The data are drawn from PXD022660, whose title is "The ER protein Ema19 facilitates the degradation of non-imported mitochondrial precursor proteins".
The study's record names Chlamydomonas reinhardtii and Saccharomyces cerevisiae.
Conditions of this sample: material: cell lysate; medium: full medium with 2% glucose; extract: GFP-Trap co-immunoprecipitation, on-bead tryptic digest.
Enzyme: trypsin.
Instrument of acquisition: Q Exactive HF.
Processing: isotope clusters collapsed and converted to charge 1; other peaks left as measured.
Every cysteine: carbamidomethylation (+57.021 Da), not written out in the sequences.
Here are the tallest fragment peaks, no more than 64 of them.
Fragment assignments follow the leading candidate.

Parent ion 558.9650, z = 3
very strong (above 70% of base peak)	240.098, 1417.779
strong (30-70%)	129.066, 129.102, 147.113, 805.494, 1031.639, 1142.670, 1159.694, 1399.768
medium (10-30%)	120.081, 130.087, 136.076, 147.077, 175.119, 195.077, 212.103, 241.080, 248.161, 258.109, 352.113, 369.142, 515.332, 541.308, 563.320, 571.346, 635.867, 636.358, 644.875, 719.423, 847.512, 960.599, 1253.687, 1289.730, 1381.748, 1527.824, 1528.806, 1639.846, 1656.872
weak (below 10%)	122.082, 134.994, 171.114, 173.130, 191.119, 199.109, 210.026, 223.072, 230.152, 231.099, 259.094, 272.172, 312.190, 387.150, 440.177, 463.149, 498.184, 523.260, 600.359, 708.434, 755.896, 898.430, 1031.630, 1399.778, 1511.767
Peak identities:
147.113 → y1 +K
248.161 → y2 +T
563.320 → y5 +PAF
719.423 → y6 +R
847.512 → y7 +K
960.599 → y8 +L
1031.639 → y9 +A
1159.694 → y10 +Q
644.875 → y11++ +E
1417.779 → y12 +E
258.109 → b2 +EQ
387.150 → b3 +E
129.102 → y1-H2O
130.087 → y1-NH3
230.152 → y2-H2O
1142.670 → y10-NH3
571.346 → y10-H2O++
635.867 → y11-H2O++
636.358 → y11-NH3++
1399.768 → y12-H2O
1527.824 → y13-H2O
240.098 → b2-H2O
241.080 → b2-NH3
369.142 → b3-H2O
498.184 → b4-H2O
1511.767 → b13-NH3
755.896 → b13-H2O++
231.099 → EE-CO internal
259.094 → EE internal
120.081 → immonium F
Match: EQEEQALKRPAFTK, 99%
Molecular formula: C73H119N21O24
Monoisotopic mass: 1673.8737 Da
Precursor mass error: -0.3 ppm
Bond coverage: 10 of 13
Protein match: Eukaryotic translation initiation factor 3 subunit J (HCR1, Q05775)
Position in protein: 119-132
Species: Saccharomyces cerevisiae
Stretches of unproven order: E1-Q2, P10-F12